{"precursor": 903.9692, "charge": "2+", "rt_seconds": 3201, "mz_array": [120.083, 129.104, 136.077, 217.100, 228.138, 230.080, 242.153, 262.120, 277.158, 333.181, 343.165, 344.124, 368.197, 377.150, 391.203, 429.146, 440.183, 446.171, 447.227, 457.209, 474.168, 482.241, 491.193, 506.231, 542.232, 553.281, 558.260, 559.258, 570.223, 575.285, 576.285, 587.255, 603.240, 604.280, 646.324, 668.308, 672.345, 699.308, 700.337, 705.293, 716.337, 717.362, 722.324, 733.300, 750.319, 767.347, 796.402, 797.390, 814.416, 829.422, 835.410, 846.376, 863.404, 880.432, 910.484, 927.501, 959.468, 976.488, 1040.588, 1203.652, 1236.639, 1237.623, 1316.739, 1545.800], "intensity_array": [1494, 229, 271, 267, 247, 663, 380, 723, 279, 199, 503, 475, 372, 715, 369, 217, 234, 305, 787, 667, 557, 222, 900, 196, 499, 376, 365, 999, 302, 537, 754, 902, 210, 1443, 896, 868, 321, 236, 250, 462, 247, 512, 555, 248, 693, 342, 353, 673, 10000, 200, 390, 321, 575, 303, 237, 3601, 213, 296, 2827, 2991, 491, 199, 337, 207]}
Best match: FNDNLYLLPAAQNADK, 99%
Monoisotopic mass: 1805.8948 Da
Precursor mass error: +16.1 ppm
Matched intensity: 82%
Bond coverage: 13 of 15
Neutral mass: 1805.924 Da
Order not shown by the fragments: F1-N2, D15-K16
Annotation: 120.08 immonium F; 129.10 y1-H2O; 136.08 immonium Y; 228.14 int. NL; 230.08 int. ND; 262.12 b2; 277.16 int. LY; 333.18 y3; 343.17 int. DNL; 344.12 int. NDN; 368.20 int. PAAQ; 377.15 b3; 391.20 int. NLY; 447.23 y4; 457.21 int. NDNL; 474.17 b4-NH3; 482.24 int. PAAQN; 491.19 b4; 506.23 int. DNLY; 553.28 int. PAAQNA; 558.26 y5-NH3; 575.29 y5; 576.29 a5; 587.26 b5-NH3; 604.28 b5; 646.32 y6; 700.34 y7-NH3; 717.36 y7; 750.32 b6-NH3; 767.35 b6; 796.40 y8-H2O; 797.39 y8-NH3; 814.42 y8; 863.40 b7-NH3; 880.43 b7; 927.50 y9; 976.49 b8-NH3; 1040.59 y10; 1203.65 y11; 1316.74 y12; 1545.80 b14

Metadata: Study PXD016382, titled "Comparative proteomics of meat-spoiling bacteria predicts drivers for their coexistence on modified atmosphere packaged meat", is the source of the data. Sample details: material: bacterial cells; medium: meat simulation medium; time: exponential growth phase. The peptides come from proteins digested with trypsin. The spectra come from Q Exactive HF-X, and fragmentation was by HCD.